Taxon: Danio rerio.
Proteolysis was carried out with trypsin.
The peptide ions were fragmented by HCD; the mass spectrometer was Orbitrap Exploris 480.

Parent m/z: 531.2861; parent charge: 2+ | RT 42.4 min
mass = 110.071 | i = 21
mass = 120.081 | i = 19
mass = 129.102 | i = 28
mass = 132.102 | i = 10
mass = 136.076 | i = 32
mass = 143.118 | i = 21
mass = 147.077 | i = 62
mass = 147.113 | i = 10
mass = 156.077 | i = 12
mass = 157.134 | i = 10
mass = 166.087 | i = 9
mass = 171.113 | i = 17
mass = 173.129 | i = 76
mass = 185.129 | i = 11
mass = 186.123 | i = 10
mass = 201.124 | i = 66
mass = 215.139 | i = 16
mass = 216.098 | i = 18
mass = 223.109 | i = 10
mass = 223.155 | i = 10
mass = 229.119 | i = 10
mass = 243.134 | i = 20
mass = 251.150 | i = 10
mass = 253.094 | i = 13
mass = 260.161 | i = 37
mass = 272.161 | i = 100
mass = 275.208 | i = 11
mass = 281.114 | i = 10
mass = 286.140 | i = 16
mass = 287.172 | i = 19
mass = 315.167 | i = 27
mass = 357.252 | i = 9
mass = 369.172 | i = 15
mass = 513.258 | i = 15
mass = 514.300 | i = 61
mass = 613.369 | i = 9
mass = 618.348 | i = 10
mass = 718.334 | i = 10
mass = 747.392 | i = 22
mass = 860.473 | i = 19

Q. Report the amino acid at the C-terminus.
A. K, lysine.

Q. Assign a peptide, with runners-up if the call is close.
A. VADYVPGVNK, 99%

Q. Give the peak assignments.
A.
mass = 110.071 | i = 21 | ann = unassigned
mass = 120.081 | i = 19 | ann = unassigned
mass = 129.102 | i = 28 | ann = y1-H2O+
mass = 132.102 | i = 10 | ann = unassigned
mass = 136.076 | i = 32 | ann = imm Y
mass = 143.118 | i = 21 | ann = a2+
mass = 147.077 | i = 62 | ann = unassigned
mass = 147.113 | i = 10 | ann = y1+
mass = 156.077 | i = 12 | ann = unassigned
mass = 157.134 | i = 10 | ann = unassigned
mass = 166.087 | i = 9 | ann = unassigned
mass = 171.113 | i = 17 | ann = b2+
mass = 173.129 | i = 76 | ann = unassigned
mass = 185.129 | i = 11 | ann = unassigned
mass = 186.123 | i = 10 | ann = unassigned
mass = 201.124 | i = 66 | ann = unassigned
mass = 215.139 | i = 16 | ann = unassigned
mass = 216.098 | i = 18 | ann = unassigned
mass = 223.109 | i = 10 | ann = unassigned
mass = 223.155 | i = 10 | ann = unassigned
mass = 229.119 | i = 10 | ann = unassigned
mass = 243.134 | i = 20 | ann = unassigned
mass = 251.150 | i = 10 | ann = unassigned
mass = 253.094 | i = 13 | ann = unassigned
mass = 260.161 | i = 37 | ann = unassigned
mass = 272.161 | i = 100 | ann = unassigned
mass = 275.208 | i = 11 | ann = unassigned
mass = 281.114 | i = 10 | ann = unassigned
mass = 286.140 | i = 16 | ann = b3+
mass = 287.172 | i = 19 | ann = unassigned
mass = 315.167 | i = 27 | ann = unassigned
mass = 357.252 | i = 9 | ann = unassigned
mass = 369.172 | i = 15 | ann = unassigned
mass = 513.258 | i = 15 | ann = unassigned
mass = 514.300 | i = 61 | ann = y5+
mass = 613.369 | i = 9 | ann = y6+
mass = 618.348 | i = 10 | ann = unassigned
mass = 718.334 | i = 10 | ann = unassigned
mass = 747.392 | i = 22 | ann = unassigned
mass = 860.473 | i = 19 | ann = unassigned

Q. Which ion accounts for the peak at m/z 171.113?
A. The ion b2+ accounts for m/z 171.113: the first 2 residues (VA), charge 1+.